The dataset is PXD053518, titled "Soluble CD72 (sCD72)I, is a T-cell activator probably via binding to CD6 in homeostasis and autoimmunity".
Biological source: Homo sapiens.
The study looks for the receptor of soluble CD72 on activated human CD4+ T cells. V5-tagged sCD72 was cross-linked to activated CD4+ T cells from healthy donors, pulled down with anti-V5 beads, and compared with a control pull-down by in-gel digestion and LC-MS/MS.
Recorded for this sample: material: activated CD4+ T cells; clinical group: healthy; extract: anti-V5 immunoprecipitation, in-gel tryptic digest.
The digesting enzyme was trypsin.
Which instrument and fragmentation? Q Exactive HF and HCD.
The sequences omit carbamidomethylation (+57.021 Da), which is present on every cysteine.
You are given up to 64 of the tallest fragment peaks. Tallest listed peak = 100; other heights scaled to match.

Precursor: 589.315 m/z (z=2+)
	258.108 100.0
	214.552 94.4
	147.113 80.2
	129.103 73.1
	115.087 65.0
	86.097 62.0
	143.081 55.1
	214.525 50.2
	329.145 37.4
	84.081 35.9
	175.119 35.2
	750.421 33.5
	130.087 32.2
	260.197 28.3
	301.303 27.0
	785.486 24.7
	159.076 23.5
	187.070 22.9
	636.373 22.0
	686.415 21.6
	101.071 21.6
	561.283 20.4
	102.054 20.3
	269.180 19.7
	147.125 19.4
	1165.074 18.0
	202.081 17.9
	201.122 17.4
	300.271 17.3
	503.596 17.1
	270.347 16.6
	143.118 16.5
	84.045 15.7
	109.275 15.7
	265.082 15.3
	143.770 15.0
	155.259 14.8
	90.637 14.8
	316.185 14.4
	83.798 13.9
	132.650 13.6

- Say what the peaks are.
  84.081 K-NH3 immonium, 86.097 L/I immonium, 115.087 a2, 129.103 y1-H2O, 130.087 y1-NH3, 143.081 b2, 147.113 y1, 159.076 int. AD-CO, 187.070 int. AD, 258.108 b3, 260.197 y2, 329.145 b4, 636.373 y5, 686.415 y6-CH4SO, 750.421 y6, 785.486 y7-CH4SO

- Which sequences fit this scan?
  AADAVNKM[Oxidation]TIK
Probability: 99%
Runners-up: none

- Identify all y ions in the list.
  y1, y2, y5 and y6.

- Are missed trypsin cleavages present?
  1 (after K7).

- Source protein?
  Sorting nexin-2 (SNX2, O60749), residues 288 to 298.